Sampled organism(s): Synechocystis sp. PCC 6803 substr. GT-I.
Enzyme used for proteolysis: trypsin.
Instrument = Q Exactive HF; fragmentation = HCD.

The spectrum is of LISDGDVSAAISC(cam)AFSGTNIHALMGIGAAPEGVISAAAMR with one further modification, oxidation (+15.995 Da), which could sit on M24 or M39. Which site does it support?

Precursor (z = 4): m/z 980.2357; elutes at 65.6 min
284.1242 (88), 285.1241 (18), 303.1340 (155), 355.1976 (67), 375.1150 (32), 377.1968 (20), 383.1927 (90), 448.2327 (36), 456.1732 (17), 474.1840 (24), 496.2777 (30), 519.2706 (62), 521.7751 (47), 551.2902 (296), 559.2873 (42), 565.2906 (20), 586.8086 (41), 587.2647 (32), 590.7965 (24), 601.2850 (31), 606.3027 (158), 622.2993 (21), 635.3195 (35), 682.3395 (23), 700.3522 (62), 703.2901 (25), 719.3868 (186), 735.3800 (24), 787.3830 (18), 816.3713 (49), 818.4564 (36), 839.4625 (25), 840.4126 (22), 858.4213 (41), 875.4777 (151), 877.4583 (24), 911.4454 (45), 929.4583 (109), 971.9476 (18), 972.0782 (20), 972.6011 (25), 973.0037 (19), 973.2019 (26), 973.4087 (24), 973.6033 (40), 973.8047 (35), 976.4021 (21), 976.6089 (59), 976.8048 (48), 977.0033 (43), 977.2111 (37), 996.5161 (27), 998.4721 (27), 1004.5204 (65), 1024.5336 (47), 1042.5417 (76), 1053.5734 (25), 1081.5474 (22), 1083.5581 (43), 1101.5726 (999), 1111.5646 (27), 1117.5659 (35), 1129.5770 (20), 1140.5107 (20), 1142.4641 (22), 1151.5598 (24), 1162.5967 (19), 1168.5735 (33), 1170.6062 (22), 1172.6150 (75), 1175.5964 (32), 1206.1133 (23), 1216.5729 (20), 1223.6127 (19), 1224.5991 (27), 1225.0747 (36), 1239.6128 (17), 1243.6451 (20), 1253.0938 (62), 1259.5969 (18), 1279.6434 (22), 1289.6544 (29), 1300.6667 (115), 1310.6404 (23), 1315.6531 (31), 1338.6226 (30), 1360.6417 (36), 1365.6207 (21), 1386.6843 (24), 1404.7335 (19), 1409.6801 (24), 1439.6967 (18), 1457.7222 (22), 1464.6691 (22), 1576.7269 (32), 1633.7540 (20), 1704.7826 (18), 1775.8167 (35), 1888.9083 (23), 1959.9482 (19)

What is seen for y11++ at 551.2902, y7 at 719.3868 and y11 at 1101.5726 fits M24 and does not fit M39. M24 carries the modification: LISDGDVSAAISC(cam)AFSGTNIHALM(ox)GIGAAPEGVISAAAMR.

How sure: 0.98
Marked peaks: 1101.57 [y11], 551.29 [y11++], 719.39 [y7], 606.30 [y6], 875.48 [y9], 1300.67 [y14], 929.46 [b10], 383.19 [internal-PEGV], 284.12 [internal-PEG], 1042.54 [b11], 1172.62 [y12], 1004.52 [y10], 700.35 [b7], 1253.09 [b25++], 519.27 [y5], 1024.53 [b11-H2O], 911.45 [b10-H2O], 1083.56 [y22++], 858.42 [b9], 586.81 [y12++], 448.23 [y4], 818.46 [y8], 1360.64 [b14], 375.12 [internal-SDGD], 1576.73 [b16-H2O], 601.29 [b6], 496.28 [internal-PEGVI], 1111.56 [b12-H2O], 1206.11 [y25++], 682.34 [b7-H2O], 1279.64 [y26++], 840.41 [b9-H2O], 1243.65 [y13], 1633.75 [b17-H2O], 377.20 [y3], 1129.58 [b12], 1162.60 [y24++], 787.38 [b8]